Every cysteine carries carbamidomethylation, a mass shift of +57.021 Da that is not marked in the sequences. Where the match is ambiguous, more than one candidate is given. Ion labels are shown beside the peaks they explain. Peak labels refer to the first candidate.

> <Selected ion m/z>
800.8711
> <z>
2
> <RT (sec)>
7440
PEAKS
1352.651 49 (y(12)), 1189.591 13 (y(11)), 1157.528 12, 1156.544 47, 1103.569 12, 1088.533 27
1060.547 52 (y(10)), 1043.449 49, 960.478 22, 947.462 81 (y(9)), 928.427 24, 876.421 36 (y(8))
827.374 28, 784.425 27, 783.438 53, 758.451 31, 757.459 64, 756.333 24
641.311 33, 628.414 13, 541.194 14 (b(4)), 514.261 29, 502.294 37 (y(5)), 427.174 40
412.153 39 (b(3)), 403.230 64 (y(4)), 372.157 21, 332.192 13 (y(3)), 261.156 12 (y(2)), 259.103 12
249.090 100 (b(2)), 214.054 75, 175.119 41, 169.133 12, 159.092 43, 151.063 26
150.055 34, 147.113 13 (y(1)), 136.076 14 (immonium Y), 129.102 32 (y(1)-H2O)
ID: TM(+15.99)YELACDVVAANK (very strong)
Modifications: oxidation on M2 | Mass error: +0.2 ppm | Bond coverage: 10 of 13 | Protein: Protein arginine N-methyltransferase 9 (PRMT9, Q6P2P2) | Organism: Homo sapiens | Stretches of unproven order: T1-M2, C7-V9

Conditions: Sample from Homo sapiens. Conditions of this sample: strain: HEK293T; material: cells; method: Q Exactive, data-dependent MS/MS. Proteins were cut into peptides with trypsin. The technique used to fragment the peptides was HCD.